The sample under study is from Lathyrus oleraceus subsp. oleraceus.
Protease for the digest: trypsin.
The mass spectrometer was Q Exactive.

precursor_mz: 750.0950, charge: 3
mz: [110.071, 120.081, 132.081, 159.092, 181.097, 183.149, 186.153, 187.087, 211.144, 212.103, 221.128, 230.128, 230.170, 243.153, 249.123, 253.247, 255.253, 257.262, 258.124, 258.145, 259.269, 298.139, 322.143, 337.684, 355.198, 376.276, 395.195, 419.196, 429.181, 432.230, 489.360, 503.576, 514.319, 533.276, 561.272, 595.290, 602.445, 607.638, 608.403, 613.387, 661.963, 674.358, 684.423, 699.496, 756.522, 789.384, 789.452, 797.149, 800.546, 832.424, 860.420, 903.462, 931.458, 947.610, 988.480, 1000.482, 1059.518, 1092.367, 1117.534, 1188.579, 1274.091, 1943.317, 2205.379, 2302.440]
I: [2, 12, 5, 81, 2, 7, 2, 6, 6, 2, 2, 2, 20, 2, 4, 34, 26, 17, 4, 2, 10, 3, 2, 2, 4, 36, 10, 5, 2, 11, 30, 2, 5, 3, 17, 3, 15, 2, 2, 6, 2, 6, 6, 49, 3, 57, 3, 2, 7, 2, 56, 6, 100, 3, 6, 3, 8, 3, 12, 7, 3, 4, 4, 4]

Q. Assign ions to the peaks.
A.
m/z 376.276: y1
m/z 489.360: y2
m/z 602.445: y3
m/z 699.496: y4
m/z 800.546: y5
m/z 947.610: y6
m/z 432.230: b2
m/z 561.272: b3
m/z 674.358: b4
m/z 789.384: b5
m/z 860.420: b6
m/z 931.458: b7
m/z 1117.534: b8
m/z 1188.579: b9
m/z 533.276: a3
m/z 832.424: a6
m/z 903.462: a7
m/z 183.149: internal PL-CO
m/z 211.144: internal PL
m/z 221.128: internal FT-CO
m/z 230.128: internal AW-CO
m/z 249.123: internal FT
m/z 258.124: internal AW
m/z 120.081: immonium F
m/z 159.092: immonium W
m/z 230.170: tag ion

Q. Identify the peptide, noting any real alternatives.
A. [+229.1629]-SDELDAAWALFTPLLK[+229.1629]
Conf.: 99%

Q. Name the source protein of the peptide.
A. Glucose-6-phosphate 1-dehydrogenase (KIW84_045972, A0A9D4XM07, Pisum sativum), residues 187 to 202.